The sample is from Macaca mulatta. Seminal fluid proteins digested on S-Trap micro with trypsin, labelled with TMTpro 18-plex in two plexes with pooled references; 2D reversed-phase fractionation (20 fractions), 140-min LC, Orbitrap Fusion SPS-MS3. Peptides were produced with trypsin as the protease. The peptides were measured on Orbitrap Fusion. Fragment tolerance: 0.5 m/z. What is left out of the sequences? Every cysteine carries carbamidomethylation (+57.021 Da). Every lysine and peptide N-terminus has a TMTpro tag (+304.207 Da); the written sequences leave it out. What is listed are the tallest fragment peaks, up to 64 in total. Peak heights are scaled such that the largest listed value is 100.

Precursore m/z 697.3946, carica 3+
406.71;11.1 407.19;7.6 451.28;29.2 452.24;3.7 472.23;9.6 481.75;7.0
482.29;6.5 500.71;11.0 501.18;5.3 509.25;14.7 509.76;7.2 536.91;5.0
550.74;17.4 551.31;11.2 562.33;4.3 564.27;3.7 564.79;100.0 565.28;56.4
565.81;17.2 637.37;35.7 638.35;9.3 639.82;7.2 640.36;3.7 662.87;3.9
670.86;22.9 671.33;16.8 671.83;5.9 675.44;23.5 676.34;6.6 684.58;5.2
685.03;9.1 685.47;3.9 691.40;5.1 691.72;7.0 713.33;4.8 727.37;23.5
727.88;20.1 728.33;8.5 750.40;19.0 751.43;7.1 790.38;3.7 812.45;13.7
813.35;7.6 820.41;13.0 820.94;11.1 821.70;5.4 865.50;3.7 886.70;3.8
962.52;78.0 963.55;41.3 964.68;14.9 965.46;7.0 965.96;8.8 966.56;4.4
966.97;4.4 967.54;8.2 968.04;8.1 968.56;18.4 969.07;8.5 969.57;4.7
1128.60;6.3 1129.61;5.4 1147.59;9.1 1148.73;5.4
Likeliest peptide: SGLLHMGQPDLWK
Chance of being right: 0.99
Modified residues: only the fixed ones | Formula: C83[13C]14H154N20[15N]4O24S | Calculated monoisotopic mass: 2089.1640 Da | Precursor error: -1.0 ppm | Share of listed intensity explained: 58% | Bond coverage: 10 of 12 | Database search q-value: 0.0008 | Peptide ends: one end was not made by the enzyme | Order not fixed by the main ion series: S1-L3
What each peak is: b5 2+ (406.71), y1 (451.28), y1 iso1 (452.24), b6 2+ (472.23), y5 2+ (481.75), b7 2+ (500.71), b3 (562.33), b8 2+ (564.79), y2 (637.37), y2 iso1 (638.35), y8 2+ (639.82), b10 2+ (670.86), b4 (675.44), b4 iso1 (676.34), b11 2+ (727.37), y3 (750.40), y3 iso1 (751.43), b5 (812.45), b5 iso1 (813.35), b12 2+ (820.41), y4 (865.50), y5 (962.52), y5 iso1 (963.55), b8 (1128.60), y7 (1147.59), y7 iso1 (1148.73)